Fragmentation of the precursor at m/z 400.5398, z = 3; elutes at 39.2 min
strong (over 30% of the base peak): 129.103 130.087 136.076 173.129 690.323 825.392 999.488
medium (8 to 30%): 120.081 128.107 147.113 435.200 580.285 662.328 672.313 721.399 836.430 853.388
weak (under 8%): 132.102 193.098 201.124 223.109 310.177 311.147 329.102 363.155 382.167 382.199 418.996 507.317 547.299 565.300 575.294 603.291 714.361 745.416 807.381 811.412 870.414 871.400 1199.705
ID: SLYDRPASYK - near certain, 99%
Molecular formula: C54H82N14O17 | Precursor error: -0.6 ppm | Matched intensity: 61% | Backbone bonds with an ion: 6 of 9 | Organism: Homo sapiens | Observed mass: 1198.598 Da | Order not shown by the fragments: S1-L2, P6-S8
Ions assigned:
| m/z | ion |
|---|---|
| 129.103 | y1-H2O |
| 130.087 | y1-NH3 |
| 136.076 | imm(Y) |
| 147.113 | y1 |
| 173.129 | a2 |
| 201.124 | b2 |
| 310.177 | y2 |
| 435.200 | int. YDR |
| 565.300 | y5 |
| 714.361 | b6-H2O |
| 721.399 | y6 |
| 836.430 | y7 |
| 999.488 | y8 |

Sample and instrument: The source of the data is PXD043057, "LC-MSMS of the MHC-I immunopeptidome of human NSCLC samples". Material from Homo sapiens was analysed. Recorded for this sample: material: lung tumor tissue; clinical group: non-small cell lung carcinoma; extract: MHC class I immunoprecipitation (W6/32), eluted peptides. No protease was used to prepare these peptides. Measurements were performed with orbitrap as the instrument.